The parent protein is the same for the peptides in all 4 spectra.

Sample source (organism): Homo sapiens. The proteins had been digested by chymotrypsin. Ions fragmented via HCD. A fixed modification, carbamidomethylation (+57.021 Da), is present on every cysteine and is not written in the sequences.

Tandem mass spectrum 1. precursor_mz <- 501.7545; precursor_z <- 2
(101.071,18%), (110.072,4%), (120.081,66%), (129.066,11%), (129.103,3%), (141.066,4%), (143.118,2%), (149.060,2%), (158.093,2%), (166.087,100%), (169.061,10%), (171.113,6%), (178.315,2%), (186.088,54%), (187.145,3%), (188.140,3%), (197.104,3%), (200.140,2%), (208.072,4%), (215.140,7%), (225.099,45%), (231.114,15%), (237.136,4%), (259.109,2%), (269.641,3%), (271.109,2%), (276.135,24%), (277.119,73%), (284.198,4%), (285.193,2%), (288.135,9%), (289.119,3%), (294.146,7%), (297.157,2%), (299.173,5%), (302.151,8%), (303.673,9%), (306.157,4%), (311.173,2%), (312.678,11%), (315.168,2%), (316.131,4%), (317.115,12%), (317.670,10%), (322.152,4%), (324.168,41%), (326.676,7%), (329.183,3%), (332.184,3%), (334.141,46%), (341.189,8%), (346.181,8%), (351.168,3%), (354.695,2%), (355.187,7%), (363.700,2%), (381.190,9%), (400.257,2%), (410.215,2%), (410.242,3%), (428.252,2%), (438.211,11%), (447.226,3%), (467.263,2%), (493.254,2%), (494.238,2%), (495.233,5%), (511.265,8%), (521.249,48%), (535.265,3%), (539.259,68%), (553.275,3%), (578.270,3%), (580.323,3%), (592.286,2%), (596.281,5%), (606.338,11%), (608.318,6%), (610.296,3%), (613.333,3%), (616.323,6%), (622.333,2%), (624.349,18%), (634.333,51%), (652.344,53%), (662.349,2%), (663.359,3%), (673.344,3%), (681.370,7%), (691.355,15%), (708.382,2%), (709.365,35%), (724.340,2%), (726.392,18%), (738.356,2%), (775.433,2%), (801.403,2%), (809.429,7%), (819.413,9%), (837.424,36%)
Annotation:
166.09	y(1)
294.15	y(2)
351.17	y(3)
225.10	b(2)
324.17	b(3)
381.19	b(4)
438.21	b(5)
539.26	b(6)
652.34	b(7)
326.68	b(7)^2
709.37	b(8)
355.19	b(8)^2
837.42	b(9)
276.14	y(2)-H2O
277.12	y(2)-NH3
334.14	y(3)-NH3
447.23	y(4)-NH3
306.16	b(3)-H2O
521.25	b(6)-H2O
634.33	b(7)-H2O
317.67	b(7)-H2O^2
691.36	b(8)-H2O
346.18	b(8)-H2O^2
819.41	b(9)-H2O
410.22	b(9)-H2O^2
197.10	a(2)
511.27	a(6)
624.35	a(7)
681.37	a(8)
809.43	a(9)
143.12	int(LG-CO)
158.09	int(GQ-CO)
171.11	int(LG)
186.09	int(GQ)
187.15	int(TL-CO)
215.14	int(TL)
237.14	int(HV)
299.17	int(LGQ)
315.17	int(VGGT)
329.18	int(GGTL)
101.07	immonium Q
110.07	immonium H
120.08	immonium F
Ranked matches:
1) SHVGGTLGQF, probability 0.99

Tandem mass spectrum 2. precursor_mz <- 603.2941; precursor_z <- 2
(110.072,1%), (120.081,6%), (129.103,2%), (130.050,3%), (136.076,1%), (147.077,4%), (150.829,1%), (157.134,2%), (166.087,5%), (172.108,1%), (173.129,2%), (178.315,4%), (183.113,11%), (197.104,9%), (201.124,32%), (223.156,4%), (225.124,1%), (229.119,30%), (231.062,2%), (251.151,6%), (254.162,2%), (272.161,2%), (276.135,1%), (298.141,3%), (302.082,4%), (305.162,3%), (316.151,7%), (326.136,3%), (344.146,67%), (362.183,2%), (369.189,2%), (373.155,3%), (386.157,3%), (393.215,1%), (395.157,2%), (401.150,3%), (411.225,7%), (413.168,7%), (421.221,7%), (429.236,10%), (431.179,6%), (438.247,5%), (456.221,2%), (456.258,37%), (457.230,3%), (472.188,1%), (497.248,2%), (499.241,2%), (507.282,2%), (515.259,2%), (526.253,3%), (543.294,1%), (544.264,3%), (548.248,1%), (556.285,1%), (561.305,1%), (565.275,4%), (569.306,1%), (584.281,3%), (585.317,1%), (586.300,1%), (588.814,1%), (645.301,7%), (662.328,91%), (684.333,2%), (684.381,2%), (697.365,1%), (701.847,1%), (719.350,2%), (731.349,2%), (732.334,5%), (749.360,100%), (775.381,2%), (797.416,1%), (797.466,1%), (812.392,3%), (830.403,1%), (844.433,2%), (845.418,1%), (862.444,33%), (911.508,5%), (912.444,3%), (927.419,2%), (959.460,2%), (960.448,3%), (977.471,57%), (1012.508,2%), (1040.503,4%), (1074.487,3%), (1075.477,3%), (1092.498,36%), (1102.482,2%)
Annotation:
166.09	y(1)
565.28	y(4)
662.33	y(5)
749.36	y(6)
862.44	y(7)
977.47	y(8)
1092.50	y(9)
229.12	b(2)
344.15	b(3)
457.23	b(4)
544.26	b(5)
797.42	b(7)
912.44	b(8)
1040.50	b(9)
276.14	y(2)-H2O
548.25	y(4)-NH3
645.30	y(5)-NH3
731.35	y(6)-H2O
732.33	y(6)-NH3
844.43	y(7)-H2O
845.42	y(7)-NH3
959.46	y(8)-H2O
960.45	y(8)-NH3
1074.49	y(9)-H2O
1075.48	y(9)-NH3
326.14	b(3)-H2O
526.25	b(5)-H2O
201.12	a(2)
316.15	a(3)
429.24	a(4)
1012.51	a(9)
231.06	int(DD)
254.16	int(PR)
369.19	int(PRD)
431.18	int(DDLS)
456.22	int(SPRD)
497.25	int(PRDQ)
120.08	immonium F
Ranked matches:
1) LDDLSPRDQF, probability 0.99

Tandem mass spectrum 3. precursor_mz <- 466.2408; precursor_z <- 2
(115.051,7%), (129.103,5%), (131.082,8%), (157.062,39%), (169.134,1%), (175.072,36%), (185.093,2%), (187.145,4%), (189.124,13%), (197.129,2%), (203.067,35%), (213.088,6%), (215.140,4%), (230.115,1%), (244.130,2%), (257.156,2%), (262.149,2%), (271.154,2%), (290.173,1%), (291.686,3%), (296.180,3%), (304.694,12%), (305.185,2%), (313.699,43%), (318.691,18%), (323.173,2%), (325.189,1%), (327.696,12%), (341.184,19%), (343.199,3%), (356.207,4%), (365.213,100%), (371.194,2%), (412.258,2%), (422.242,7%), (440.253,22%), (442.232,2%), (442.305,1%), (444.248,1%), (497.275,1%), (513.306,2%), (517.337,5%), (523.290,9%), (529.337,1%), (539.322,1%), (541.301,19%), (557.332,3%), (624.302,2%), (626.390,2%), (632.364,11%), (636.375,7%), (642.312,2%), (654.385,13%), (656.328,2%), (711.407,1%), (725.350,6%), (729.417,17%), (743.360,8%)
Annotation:
189.12	y(2)
290.17	y(3)
517.34	y(5)
632.36	y(6)
729.42	y(7)
365.21	y(7)^2
203.07	b(2)
642.31	b(6)
743.36	b(7)
711.41	y(7)-H2O
356.21	y(7)-H2O^2
624.30	b(6)-H2O
725.35	b(7)-H2O
175.07	a(2)
185.09	int(DP-CO)
187.15	int(TI-CO)
197.13	int(TI-H2O)
213.09	int(DP)
215.14	int(TI)
244.13	int(DK)
341.18	int(PDK)
343.20	int(DKV)
440.25	int(PDKV)
442.31	int(KVTI)
444.25	int(DKVT)
541.30	int(PDKVT)
654.39	int(PDKVTI)
Ranked matches:
1) SDPDKVTIG, probability 0.99

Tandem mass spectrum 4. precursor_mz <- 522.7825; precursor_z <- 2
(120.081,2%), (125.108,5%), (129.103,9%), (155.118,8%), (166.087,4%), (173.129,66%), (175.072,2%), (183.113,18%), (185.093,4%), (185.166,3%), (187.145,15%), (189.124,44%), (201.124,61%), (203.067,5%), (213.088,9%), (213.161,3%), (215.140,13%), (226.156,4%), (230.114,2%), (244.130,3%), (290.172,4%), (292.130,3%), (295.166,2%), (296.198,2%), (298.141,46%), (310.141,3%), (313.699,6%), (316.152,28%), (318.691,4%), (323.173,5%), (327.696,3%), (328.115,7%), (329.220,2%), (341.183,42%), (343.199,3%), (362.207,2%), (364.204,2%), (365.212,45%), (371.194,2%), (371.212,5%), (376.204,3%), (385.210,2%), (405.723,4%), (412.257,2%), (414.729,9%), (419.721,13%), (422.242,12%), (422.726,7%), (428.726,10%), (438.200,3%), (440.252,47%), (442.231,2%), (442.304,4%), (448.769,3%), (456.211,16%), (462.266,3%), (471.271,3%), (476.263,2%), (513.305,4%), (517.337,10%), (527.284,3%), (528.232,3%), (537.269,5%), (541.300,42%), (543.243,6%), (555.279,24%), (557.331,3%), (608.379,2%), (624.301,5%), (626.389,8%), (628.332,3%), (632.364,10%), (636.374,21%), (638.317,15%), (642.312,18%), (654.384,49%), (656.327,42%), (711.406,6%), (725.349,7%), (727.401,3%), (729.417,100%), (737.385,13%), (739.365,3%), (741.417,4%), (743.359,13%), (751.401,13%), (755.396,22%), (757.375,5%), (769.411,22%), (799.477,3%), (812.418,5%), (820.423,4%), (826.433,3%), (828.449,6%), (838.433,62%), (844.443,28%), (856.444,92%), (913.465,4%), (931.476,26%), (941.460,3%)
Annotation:
189.12	y(2)
290.17	y(3)
517.34	y(5)
632.36	y(6)
729.42	y(7)
365.21	y(7)^2
844.44	y(8)
422.73	y(8)^2
931.48	y(9)
201.12	b(2)
316.15	b(3)
528.23	b(5)
656.33	b(6)
755.40	b(7)
856.44	b(8)
428.73	b(8)^2
711.41	y(7)-H2O
826.43	y(8)-H2O
913.47	y(9)-H2O
183.11	b(2)-H2O
298.14	b(3)-H2O
638.32	b(6)-H2O
737.39	b(7)-H2O
838.43	b(8)-H2O
419.72	b(8)-H2O^2
476.26	b(9)-H2O^2
173.13	a(2)
628.33	a(6)
727.40	a(7)
828.45	a(8)
175.07	int(SD-CO)
185.09	int(DP-CO)
187.15	int(TI-CO)
203.07	int(SD)
213.09	int(DP)
215.14	int(TI)
244.13	int(DK)
328.12	int(DPD)
329.22	int(KVT)
341.18	int(PDK)
343.20	int(DKV)
440.25	int(PDKV)
442.30	int(KVTI)
456.21	int(DPDK)
541.30	int(PDKVT)
654.38	int(PDKVTI)
Ranked matches:
1) LSDPDKVTIG, probability 0.99

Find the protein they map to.
Inter-alpha-trypsin inhibitor heavy chain H4 (ITIH4, Q14624).

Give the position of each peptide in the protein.
LDDLSPRDQF (301-310), LSDPDKVTIG (837-846), SDPDKVTIG (838-846), SHVGGTLGQF (869-878).

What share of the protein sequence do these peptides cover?
They account for 30 of the protein's 930 residues (3%).